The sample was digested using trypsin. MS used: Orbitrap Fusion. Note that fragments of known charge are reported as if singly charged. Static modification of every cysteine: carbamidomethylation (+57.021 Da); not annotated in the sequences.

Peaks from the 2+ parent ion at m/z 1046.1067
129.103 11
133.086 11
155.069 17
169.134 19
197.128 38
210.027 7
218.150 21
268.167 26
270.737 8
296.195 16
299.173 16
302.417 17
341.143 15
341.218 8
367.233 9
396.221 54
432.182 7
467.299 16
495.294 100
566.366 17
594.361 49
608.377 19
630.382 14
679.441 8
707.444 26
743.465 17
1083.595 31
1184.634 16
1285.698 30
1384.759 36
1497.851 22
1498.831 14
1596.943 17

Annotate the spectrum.
ion	m/z
y2	218.150
y6	630.382
y7	743.465
y10	1083.595
y12	1285.698
y13	1384.759
y14	1497.851
b2	197.128
b3	296.195
b4	367.233
b6	495.294
b7	594.361
b8	707.444
y1-H2O	129.103
a2	169.134
a6	467.299
a7	566.366
internal PVA	268.167
internal VAGA	299.173
internal PQD	341.143
internal GAVI	341.218
internal PVAGA	396.221

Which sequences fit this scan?
* VPVAGAVIVTTPQDLALLDAK, firm, 99%